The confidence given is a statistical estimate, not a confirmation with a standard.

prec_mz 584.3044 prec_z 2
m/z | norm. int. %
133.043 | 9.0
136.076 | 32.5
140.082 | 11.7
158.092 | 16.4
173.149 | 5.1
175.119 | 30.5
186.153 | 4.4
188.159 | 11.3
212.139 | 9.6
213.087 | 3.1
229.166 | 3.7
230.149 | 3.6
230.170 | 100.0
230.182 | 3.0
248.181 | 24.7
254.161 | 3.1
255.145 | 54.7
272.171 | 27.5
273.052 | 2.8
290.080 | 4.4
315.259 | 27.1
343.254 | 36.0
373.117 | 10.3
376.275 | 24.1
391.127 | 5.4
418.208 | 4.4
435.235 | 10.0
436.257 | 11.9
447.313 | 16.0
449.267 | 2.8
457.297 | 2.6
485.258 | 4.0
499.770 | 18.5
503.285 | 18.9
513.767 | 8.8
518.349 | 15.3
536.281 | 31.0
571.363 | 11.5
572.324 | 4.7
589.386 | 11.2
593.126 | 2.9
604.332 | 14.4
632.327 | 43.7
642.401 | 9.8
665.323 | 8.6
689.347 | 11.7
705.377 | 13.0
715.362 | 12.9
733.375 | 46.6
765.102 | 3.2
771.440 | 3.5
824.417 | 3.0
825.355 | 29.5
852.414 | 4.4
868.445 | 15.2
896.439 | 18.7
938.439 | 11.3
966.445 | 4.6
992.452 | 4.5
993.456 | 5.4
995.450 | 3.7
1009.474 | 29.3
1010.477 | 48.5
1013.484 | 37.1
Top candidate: (tmt)-IC(cam)ETYPR (very high)
Cleavages seen: 6 of 6
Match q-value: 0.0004
From protein: Phosphatidylinositol-3,5-bisphosphate 3-phosphatase MTMR6 (MTMR6, Q9Y217)
Protein positions: 155-161
Protein's organism: Homo sapiens
Stretches of unproven order: none
Labelled peaks: [(133.043, "imm C(cam)"), (136.076, "imm Y"), (158.092, "y1-NH3"), (175.119, "y1"), (230.170, "intact tag"), (254.161, "y2-H2O"), (255.145, "y2-NH3"), (272.171, "y2"), (290.080, "int(C(cam)E)"), (315.259, "a1"), (343.254, "b1"), (373.117, "int(C(cam)ET-H2O)"), (391.127, "int(C(cam)ET)"), (418.208, "y3-NH3"), (435.235, "y3"), (503.285, "b2"), (536.281, "y4"), (604.332, "a3"), (632.327, "b3"), (665.323, "y5"), (705.377, "a4"), (715.362, "b4-H2O"), (733.375, "b4"), (825.355, "y6"), (868.445, "a5"), (896.439, "b5")]

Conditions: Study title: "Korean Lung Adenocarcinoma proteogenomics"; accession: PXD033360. Species sampled: Homo sapiens. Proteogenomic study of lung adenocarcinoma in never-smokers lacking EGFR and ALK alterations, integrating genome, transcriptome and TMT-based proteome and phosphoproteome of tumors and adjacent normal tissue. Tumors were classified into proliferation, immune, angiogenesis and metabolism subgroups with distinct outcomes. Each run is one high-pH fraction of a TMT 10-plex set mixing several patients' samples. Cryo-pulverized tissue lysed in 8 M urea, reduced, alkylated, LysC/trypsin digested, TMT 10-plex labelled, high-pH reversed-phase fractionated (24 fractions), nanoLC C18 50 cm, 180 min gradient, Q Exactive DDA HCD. Experimental condition: material: lung tissue; clinical group: never-smoker lung adenocarcinoma without EGFR or ALK alteration; extract: tryptic peptides, high-pH reversed-phase fraction, global proteome; fraction: 11. The protein sample was treated with trypsin for digestion. Precursors were fragmented using HCD; instrument: Q Exactive.